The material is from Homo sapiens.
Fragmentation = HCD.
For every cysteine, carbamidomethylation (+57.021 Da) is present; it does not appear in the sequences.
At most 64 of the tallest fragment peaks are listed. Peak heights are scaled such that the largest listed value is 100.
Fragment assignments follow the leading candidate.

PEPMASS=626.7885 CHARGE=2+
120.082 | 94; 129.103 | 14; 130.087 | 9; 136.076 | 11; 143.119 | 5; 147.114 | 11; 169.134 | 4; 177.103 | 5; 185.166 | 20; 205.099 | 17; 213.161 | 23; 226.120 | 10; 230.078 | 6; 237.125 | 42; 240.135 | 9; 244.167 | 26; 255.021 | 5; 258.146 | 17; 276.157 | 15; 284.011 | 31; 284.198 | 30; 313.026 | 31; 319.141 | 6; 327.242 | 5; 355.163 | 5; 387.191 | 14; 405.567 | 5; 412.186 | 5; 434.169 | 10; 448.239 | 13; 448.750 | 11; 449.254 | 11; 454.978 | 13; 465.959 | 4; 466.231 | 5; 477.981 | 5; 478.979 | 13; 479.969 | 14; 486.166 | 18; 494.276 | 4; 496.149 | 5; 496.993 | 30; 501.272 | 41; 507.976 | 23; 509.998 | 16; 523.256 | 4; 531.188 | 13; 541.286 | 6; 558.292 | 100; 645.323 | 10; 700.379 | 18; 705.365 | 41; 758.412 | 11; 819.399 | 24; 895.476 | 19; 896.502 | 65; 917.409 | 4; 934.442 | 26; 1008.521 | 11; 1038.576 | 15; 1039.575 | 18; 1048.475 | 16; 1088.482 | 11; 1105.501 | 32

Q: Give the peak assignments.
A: Imm-F at 120.082, y1-H2O at 129.103, y1-NH3 at 130.087, y1 at 147.114, a2 at 177.103, b2 at 205.099, int. PQ at 226.120, int. ND at 230.078, y2-H2O at 258.146, y2 at 276.157, b3 at 319.141, int. PQE at 355.163, y3-NH3 at 387.191, int. GPQE at 412.186, b4 at 434.169, y4 at 501.272, b5-NH3 at 531.188, y5 at 558.292, y6 at 705.365, y7 at 819.399, y8-NH3 at 917.409, y8 at 934.442, y9 at 1048.475, y10-NH3 at 1088.482, y10 at 1105.501

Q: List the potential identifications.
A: FGNDNFGPQEK (99%)

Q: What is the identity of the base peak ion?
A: The peak at m/z 558.292 is assigned to y5, which represents the last 5 residues (GPQEK), charge 1+.

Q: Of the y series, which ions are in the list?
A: y1, y2, y4, y5, y6, y7, y8, y9 and y10.

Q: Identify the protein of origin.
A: Metal cation symporter ZIP8 (SLC39A8, Q9C0K1), residues 231 to 241.

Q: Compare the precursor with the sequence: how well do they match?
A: A theoretical m/z of 626.7833 puts the error at +8.3 ppm.